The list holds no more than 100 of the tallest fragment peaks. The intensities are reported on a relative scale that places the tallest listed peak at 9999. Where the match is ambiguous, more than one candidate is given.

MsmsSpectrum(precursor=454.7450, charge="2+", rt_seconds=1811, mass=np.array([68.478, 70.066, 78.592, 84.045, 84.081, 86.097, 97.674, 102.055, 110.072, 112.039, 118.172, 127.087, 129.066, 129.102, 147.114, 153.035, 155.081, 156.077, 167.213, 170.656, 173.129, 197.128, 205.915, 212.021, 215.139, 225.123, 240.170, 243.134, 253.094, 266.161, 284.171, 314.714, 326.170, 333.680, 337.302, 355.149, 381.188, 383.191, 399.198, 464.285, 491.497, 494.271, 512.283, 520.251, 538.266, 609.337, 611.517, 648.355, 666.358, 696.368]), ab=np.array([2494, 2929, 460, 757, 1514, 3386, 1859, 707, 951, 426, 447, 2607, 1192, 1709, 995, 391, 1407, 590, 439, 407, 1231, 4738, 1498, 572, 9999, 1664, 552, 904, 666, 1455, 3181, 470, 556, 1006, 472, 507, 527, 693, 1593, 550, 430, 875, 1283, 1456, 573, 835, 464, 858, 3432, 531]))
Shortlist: {"EIGPIDHK": "firm, 99%"}
PTMs: none | Chemical formula: C40H65N11O13 | Precursor mass error: -1.0 ppm | Matched intensity: 66% | Backbone bonds with an ion: 6 of 7 | Species: Leishmania tarentolae | Residues whose order the peaks leave open: E1-I2
Peak identities:
147.114  y1
284.171  y2
399.198  y3
512.283  y4
609.337  y5
666.358  y6
333.680  y6(2+)
243.134  b2
129.102  y1-H2O
266.161  y2-H2O
381.188  y3-H2O
494.271  y4-H2O
225.123  b2-H2O
102.055  a1
215.139  a2
127.087  int. GP-CO
155.081  int. GP
253.094  int. DH
326.170  int. PID
383.191  int. GPID
70.066  Imm-P
84.045  Imm-E-H2O
84.081  Imm-K-NH3
86.097  Imm-L/I
110.072  Imm-H

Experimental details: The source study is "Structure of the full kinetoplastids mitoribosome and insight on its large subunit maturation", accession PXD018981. The study's record names Leishmania tarentolae and Trypanosoma cruzi cruzi. Digestion enzyme: trypsin. Acquired on Q Exactive with HCD.